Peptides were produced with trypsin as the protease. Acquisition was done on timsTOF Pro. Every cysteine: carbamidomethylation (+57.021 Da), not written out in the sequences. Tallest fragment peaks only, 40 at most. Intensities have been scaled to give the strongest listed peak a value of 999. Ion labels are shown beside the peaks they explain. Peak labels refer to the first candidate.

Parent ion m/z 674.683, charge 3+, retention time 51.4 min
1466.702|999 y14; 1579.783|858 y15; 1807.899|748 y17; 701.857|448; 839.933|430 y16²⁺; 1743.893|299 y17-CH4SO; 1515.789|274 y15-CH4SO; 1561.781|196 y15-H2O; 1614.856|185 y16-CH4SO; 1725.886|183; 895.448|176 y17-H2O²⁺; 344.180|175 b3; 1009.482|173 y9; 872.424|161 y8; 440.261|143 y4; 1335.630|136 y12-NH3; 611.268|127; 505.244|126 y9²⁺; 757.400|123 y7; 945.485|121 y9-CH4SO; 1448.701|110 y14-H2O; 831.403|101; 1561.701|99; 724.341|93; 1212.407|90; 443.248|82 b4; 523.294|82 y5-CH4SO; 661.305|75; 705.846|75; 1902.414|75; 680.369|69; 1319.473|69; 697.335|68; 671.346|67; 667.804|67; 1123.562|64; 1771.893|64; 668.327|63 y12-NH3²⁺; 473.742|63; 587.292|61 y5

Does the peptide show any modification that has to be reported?
Affirmative: oxidation on M15.

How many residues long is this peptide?
Peptide length = 19 residues.

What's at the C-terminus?
Lysine, symbol K.

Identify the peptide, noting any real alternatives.
TIEVIGGTELHDAVM[Oxidation]HGVK [99%]

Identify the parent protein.
Inter-alpha-trypsin inhibitor heavy chain H3 (LOC122138862, A0A9R0A8N9, Cyprinus carpio), residues 362 to 380.

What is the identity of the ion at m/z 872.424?
The ion y8 accounts for m/z 872.424: the last 8 residues (DAVMHGVK), charge 1+.

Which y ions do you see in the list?
y4, y5, y7, y8, y9, y14, y15, y16 and y17.

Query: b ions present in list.
b3 and b4.